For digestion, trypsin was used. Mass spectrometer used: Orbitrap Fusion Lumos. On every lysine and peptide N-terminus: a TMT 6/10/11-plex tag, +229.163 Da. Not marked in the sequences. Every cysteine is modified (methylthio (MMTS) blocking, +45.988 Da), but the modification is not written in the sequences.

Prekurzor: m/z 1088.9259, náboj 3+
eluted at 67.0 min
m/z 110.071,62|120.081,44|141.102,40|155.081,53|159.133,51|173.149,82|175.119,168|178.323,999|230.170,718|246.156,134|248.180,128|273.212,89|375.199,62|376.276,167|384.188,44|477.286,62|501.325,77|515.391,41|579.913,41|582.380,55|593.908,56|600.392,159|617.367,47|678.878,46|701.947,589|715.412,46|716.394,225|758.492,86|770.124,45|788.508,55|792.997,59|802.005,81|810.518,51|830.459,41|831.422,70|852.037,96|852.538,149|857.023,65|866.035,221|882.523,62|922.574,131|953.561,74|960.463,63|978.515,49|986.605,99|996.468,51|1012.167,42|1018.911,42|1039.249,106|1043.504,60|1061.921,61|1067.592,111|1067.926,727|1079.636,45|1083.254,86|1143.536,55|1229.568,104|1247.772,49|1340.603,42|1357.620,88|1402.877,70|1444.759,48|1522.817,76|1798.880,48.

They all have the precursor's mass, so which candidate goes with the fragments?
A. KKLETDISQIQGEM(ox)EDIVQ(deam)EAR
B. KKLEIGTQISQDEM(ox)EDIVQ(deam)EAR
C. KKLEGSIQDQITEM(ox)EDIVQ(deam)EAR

Best fit: A
Matched b and y ions: 15 for A, 8 for B and 8 for C.

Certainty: high, 95%
Marked peaks:
y1: 175.119
y2: 246.156
y3: 375.199
y6: 716.394
y7: 831.422
y8: 960.463
b4^2+: 593.908
b6: 1402.877
b6^2+: 701.947
b7^2+: 758.492
b8^2+: 802.005
b9^2+: 866.035
b10^2+: 922.574
b11^2+: 986.605
b13^2+: 1079.636
y9-CH4SO: 1043.504
y11-CH4SO: 1229.568
y12-CH4SO: 1357.620
y16-CH4SO: 1798.880
b8-H2O^2+: 792.997
b9-H2O^2+: 857.023
parent-CH4SO^3+: 1067.592
parent-NH3^3+: 1083.254
int(KLE-H2O): 582.380
int(KLE): 600.392
intact tag: 230.170